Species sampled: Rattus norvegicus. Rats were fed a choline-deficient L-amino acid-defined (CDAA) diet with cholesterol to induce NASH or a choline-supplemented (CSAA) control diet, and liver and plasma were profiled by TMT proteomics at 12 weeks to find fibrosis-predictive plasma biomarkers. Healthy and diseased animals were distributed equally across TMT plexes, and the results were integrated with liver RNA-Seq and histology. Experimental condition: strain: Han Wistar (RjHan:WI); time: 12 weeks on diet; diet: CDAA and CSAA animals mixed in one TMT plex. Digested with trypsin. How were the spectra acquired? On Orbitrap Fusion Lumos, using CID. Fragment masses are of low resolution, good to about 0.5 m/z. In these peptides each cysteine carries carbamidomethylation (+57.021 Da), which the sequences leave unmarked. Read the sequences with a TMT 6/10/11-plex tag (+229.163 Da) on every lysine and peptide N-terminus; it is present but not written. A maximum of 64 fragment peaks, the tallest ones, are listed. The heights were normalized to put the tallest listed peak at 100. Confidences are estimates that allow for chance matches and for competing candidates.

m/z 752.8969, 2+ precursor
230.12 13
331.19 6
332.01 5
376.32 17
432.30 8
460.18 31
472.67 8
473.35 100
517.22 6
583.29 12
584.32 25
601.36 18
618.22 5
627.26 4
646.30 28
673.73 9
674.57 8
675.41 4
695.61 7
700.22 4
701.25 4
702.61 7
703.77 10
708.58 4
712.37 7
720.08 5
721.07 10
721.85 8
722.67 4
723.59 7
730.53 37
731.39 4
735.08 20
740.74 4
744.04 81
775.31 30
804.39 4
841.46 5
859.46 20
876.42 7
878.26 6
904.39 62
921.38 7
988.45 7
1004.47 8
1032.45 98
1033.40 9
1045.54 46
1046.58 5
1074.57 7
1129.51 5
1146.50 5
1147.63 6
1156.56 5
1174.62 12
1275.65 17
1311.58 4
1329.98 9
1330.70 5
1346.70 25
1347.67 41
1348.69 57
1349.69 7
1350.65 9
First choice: TEGEEEQPK
Confidence: 99%
Modifications: only the fixed ones
Bonds covered: 8 of 8
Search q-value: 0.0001
Labelled peaks:
b1: 331.19
y1: 376.32
a2: 432.30
b2: 460.18
y2: 473.35
b3: 517.22
y3-H2O: 583.29
y3-NH3: 584.32
y3: 601.36
a4: 618.22
b4: 646.30
y4-H2O: 712.37
y4: 730.53
y4 isotope: 731.39
precursor-H2O++: 744.04
b5: 775.31
y5-H2O: 841.46
y5: 859.46
a6: 876.42
b6: 904.39
y6: 988.45
a7: 1004.47
b7: 1032.45
b7 isotope: 1033.40
y7: 1045.54
y7 isotope: 1046.58
b8: 1129.51
y8-H2O: 1156.56
y8: 1174.62